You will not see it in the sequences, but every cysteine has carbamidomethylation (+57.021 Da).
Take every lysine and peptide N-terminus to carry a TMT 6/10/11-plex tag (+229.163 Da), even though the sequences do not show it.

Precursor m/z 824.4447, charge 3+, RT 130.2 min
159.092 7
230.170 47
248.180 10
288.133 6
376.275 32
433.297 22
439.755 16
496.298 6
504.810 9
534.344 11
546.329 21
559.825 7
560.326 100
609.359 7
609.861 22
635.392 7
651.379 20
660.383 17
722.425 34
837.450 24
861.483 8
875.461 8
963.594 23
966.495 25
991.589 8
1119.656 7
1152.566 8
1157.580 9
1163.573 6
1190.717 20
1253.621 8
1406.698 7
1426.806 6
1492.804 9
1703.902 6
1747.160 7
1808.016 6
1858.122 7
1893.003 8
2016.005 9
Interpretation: RLPD[Dehydrated]GQLQVTWEDSTTGK (prob. 0.80)
Precursor neutral mass: 2470.312 Da
Peak assignments: 376.275 = y1 | 433.297 = y2 | 534.344 = y3 | 635.392 = y4 | 722.425 = y5 | 837.450 = y6 | 966.495 = y7 | 1152.566 = y8 | 1253.621 = y9 | 439.755 = b6²⁺ | 991.589 = b7 | 496.298 = b7²⁺ | 1119.656 = b8 | 560.326 = b8²⁺ | 609.861 = b9²⁺ | 660.383 = b10²⁺ | 875.461 = b13²⁺ | 861.483 = b6-NH3 | 651.379 = b10-H2O²⁺ | 963.594 = a7 | 288.133 = int. TW | 159.092 = immonium W | 230.170 = cleaved tag

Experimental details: The sample under study is from Homo sapiens. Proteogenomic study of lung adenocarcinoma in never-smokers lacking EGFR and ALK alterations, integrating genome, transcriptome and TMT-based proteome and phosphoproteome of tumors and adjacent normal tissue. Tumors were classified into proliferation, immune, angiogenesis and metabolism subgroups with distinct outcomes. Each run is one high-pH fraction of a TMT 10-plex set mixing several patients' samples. The sample: material: lung tissue; clinical group: never-smoker lung adenocarcinoma without EGFR or ALK alteration; extract: tryptic peptides, high-pH reversed-phase fraction, global proteome; fraction: 12. Digest: trypsin. Spectra from Q Exactive, fragmentation method HCD.